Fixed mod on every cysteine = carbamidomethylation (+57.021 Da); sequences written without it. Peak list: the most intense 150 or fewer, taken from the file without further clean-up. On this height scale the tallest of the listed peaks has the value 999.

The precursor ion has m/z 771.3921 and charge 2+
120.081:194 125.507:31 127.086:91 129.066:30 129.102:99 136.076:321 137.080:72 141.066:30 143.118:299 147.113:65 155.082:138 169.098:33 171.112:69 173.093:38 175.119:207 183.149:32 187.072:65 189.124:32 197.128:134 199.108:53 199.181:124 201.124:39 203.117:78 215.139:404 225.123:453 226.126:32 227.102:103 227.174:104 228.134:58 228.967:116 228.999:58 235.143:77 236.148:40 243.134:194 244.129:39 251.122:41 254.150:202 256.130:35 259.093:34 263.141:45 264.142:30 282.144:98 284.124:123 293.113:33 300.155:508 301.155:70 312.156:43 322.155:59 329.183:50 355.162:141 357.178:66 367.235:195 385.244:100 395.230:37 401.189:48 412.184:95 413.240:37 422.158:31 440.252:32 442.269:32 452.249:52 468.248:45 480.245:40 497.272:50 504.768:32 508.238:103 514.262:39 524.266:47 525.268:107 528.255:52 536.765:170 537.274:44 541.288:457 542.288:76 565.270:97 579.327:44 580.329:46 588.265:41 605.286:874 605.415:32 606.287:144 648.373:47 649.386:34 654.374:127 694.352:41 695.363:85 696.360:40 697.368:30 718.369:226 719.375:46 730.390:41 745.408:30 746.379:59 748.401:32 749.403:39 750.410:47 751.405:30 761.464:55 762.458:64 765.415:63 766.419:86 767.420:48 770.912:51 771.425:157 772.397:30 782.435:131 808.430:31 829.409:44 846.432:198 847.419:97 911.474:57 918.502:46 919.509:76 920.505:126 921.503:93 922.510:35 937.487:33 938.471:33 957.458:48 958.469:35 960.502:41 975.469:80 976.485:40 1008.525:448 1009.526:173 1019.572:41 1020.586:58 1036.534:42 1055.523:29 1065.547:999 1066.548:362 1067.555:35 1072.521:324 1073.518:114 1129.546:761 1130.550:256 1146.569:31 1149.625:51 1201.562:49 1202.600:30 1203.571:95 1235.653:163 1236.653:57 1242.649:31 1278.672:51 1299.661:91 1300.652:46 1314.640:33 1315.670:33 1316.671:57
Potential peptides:
  ELGIGPEQLPWM(+15.99)R	0.99
Modified residues: oxidation on M12
Theoretical neutral mass: 1540.7708 Da
Mass error: -0.7 ppm
Intensity explained: 60%
Cleavages seen: 11 of 12
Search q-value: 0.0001
Precursor neutral mass: 1540.770 Da
Residues the ladder does not order: E1-L2
Interpreted peaks:
| m/z | ion |
|---|---|
| 175.12 | y1 |
| 215.14 | a2 |
| 225.12 | b2-H2O |
| 226.13 | b2-H2O M+1 |
| 228.13 | GIG internal |
| 243.13 | b2 |
| 282.14 | b3-H2O |
| 284.12 | GPE internal |
| 300.16 | b3 |
| 301.16 | b3 M+1 |
| 322.16 | y2 |
| 355.16 | PEQ internal |
| 385.24 | a4 |
| 395.23 | b4-H2O |
| 412.18 | GPEQ internal |
| 413.24 | b4 |
| 452.25 | b5-H2O |
| 468.25 | PEQL internal |
| 504.77 | y8-CH4SO++ |
| 508.24 | y3 |
| 528.26 | y8-NH3++ |
| 536.77 | y8++ |
| 541.29 | y4-CH4SO |
| 542.29 | y4-CH4SO M+1 |
| 565.27 | y9++ |
| 588.27 | y4-NH3 |
| 605.29 | y4 |
| 606.29 | y4 M+1 |
| 654.37 | y5-CH4SO |
| 718.37 | y5 |
| 719.38 | y5 M+1 |
| 782.44 | y6-CH4SO |
| 829.41 | y6-NH3 |
| 846.43 | y6 |
| 911.47 | y7-CH4SO |
| 937.49 | b9 |
| 957.46 | y7-H2O |
| 958.47 | y7-H2O M+1 |
| 975.47 | y7 |
| 1008.53 | y8-CH4SO |
| 1009.53 | y8-CH4SO M+1 |
| 1065.55 | y9-CH4SO |
| 1066.55 | y9-CH4SO M+1 |
| 1067.56 | y9-CH4SO M+2 |
| 1072.52 | y8 |
| 1073.52 | y8 M+1 |
| 1129.55 | y9 |
| 1130.55 | y9 M+1 |
| 1235.65 | y11-CH4SO |
| 1236.65 | y11-CH4SO M+1 |
| 1299.66 | y11 |
Likely interfering peptide: LLLGGEITAEELER (2+), giving b2 227.17, y7 847.42, y8 960.50, y10 1146.57, y12 1316.67

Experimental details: Proteolytic enzyme: trypsin. Data were collected with HCD fragmentation on Orbitrap Exploris 480.